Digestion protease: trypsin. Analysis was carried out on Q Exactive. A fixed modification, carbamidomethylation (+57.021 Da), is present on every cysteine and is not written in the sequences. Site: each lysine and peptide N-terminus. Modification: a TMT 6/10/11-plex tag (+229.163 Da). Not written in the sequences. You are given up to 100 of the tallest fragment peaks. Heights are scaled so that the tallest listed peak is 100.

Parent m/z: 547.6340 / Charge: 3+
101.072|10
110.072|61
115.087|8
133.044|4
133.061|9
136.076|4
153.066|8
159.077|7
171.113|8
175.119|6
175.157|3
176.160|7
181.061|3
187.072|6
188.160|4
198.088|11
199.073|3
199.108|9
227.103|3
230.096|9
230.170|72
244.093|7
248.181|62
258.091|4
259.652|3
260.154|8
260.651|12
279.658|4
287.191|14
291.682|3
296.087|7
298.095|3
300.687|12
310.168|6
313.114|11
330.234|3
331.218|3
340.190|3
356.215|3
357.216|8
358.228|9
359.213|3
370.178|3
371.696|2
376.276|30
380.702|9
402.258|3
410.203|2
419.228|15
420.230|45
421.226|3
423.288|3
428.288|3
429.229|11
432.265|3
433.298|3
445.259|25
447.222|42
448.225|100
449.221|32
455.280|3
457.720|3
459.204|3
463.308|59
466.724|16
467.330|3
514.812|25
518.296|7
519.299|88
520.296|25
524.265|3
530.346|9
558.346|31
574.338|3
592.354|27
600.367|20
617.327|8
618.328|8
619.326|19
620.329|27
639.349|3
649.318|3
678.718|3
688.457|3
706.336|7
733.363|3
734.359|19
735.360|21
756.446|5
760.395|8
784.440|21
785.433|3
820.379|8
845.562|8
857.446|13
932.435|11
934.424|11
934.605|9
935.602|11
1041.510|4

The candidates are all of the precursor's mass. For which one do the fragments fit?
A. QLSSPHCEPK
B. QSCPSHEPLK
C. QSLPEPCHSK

C

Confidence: 0.99
Identified fragments: 101.072 = imm. Q, 110.072 = imm. H, 133.044 = imm. C(cam), 230.170 = whole tag, 291.682 = y3-H2O++, 300.687 = y3++, 330.234 = a1, 340.190 = internal-LPE, 358.228 = b1, 371.696 = y4-H2O++, 376.276 = y1, 380.702 = y4++, 429.229 = y5++, 445.259 = b2, 463.308 = y2, 530.346 = a3, 558.346 = b3, 600.367 = y3, 756.446 = a5, 760.395 = y4, 784.440 = b5, 857.446 = y5